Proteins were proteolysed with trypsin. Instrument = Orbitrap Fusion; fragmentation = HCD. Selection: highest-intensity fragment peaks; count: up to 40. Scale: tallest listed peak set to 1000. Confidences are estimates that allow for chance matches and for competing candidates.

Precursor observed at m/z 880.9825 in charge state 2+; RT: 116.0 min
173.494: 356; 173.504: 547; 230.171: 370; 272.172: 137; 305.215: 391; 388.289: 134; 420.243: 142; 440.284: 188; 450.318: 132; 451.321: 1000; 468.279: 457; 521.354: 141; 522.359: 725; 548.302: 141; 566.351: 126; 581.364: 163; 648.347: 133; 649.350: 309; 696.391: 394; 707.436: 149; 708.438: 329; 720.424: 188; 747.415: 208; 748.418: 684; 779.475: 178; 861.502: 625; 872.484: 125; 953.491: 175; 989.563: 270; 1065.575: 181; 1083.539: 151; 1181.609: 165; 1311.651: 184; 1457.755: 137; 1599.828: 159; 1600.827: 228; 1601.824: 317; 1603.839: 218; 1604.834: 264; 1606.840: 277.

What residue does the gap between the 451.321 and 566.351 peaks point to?
gap=115.030; residue=asparagine (N) with deamidation; residue mass=115.027

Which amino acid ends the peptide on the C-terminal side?
Lysine, symbol K.

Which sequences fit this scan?
  (+304.21)-YIDQEELN(+0.98)K(+304.21) (very high)

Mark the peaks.
305.215 → intact tag
440.284 → a1
451.321 → y1
468.279 → b1
566.351 → y2
581.364 → b2
696.391 → b3
953.491 → b5
1065.575 → y6

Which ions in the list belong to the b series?
b1, b2, b3 and b5.